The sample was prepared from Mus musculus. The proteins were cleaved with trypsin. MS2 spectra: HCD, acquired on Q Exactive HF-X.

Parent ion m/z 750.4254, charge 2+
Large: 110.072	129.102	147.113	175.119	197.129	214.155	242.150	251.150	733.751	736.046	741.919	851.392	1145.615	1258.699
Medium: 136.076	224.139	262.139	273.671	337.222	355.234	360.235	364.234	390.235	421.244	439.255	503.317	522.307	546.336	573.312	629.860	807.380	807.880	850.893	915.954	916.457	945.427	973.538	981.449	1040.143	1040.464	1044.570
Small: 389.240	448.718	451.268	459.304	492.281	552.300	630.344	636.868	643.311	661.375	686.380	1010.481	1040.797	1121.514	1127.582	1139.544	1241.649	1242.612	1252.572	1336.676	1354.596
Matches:
1. QIITAQDNIIKDK (prob. 99%)
Molecular formula: C65H114N18O22; Calculated monoisotopic mass: 1498.8355 Da; Error: +0.5 ppm; Explained intensity: 43%; Cleavages seen: 8 of 12; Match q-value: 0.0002; Protein: Structural maintenance of chromosomes protein 2 (Smc2, Q8CG48); Precursor neutral mass: 1498.836 Da; Stretches of unproven order: Q1-I2, Q6-I9
Fragment assignments:
129.102 → y1-H2O
147.113 → y1
214.155 → a2
224.139 → b2-H2O
242.150 → b2
262.139 → y2
337.222 → b3-H2O
355.234 → b3
390.235 → y3
439.255 → b4-NH3
503.317 → y4
573.312 → y10++
973.538 → y8
1044.570 → y9
1145.615 → y10
1258.699 → y11